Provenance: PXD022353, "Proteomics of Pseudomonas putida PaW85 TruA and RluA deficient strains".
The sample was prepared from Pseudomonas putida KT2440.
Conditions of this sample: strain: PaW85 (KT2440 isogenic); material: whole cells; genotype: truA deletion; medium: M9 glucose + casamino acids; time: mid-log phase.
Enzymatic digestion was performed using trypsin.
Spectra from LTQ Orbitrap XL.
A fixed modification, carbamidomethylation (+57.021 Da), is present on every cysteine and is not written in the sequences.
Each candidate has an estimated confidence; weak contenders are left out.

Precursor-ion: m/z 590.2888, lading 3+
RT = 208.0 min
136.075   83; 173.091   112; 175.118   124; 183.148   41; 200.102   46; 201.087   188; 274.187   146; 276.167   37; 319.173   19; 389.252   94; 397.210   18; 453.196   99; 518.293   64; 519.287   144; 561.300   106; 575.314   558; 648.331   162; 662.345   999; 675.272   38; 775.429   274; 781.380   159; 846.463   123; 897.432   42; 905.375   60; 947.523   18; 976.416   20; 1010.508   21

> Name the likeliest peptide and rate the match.
ASMQQEFTALSGELTR - 0.99

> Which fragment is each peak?
173.091 int(TA) | 175.118 y1 | 276.167 y2 | 389.252 y3 | 518.293 y4 | 575.314 y5 | 662.345 y6 | 675.272 b6 | 775.429 y7 | 846.463 y8 | 905.375 b8-H2O | 947.523 y9 | 976.416 b9-H2O